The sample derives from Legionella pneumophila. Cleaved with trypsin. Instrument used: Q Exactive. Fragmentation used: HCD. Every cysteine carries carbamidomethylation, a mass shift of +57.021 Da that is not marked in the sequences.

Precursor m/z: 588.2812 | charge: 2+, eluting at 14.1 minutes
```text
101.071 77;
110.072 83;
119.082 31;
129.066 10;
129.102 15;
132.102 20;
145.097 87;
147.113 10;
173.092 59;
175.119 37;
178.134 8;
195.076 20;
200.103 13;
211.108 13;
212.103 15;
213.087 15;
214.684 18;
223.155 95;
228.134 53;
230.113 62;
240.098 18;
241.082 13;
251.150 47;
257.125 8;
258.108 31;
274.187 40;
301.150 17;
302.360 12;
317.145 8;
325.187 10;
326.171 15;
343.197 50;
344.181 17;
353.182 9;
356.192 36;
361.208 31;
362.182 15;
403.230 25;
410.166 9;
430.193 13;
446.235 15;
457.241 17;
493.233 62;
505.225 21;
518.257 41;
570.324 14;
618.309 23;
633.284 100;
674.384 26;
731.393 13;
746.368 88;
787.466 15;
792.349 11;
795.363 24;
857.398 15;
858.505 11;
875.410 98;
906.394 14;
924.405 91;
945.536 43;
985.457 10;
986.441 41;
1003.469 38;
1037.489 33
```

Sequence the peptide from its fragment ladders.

Charge 2+ and m/z 588.2812 put the neutral mass of the precursor at 1174.548 Da.

Reading the y ions from the C-terminus, with water plus a proton (19.018) as the start:
y1 175.119: +156.101 = R
y2 274.187: +99.068 = V
y3 403.230: +129.043 = E
y4 518.257: +115.027 = D
y5 633.284: +115.027 = D
y6 746.368: +113.084 = L/I
y7 875.410: +129.042 = perhaps E
y8 1003.469: +128.059 = Q
Difference between MH+ and the last y ion: 172.09 = possibly A + T (order not shown)

b ladder (N-terminus first), start = proton (1.007):
b2 173.092: +172.085 = possibly A + T (order not shown)
b3 301.150: +128.058 = Q
b4 430.193: +129.043 = perhaps E

Partial sequence: <172.085>Q<129.043>LDDEVR. I and L are not distinguished.

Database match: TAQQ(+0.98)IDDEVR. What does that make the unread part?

172.085 Da is TA, whose residues add up to 172.085.
129.043 Da is Q(+0.98), whose residues add up to 129.043.
Total: 1174.547 Da calculated, 1174.548 Da from the precursor.

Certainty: 99%
Assignments: {"y1": 175.119, "y2": 274.187, "y3": 403.230, "y4": 518.257, "y5": 633.284, "y5++": 317.145, "y6": 746.368, "y7": 875.410, "y8": 1003.469, "b2": 173.092, "b3": 301.150, "b4": 430.193, "y7-H2O": 857.398, "y8-H2O": 985.457, "y8-NH3": 986.441, "y8-H2O++": 493.233, "a2": 145.097, "Q immonium": 101.071}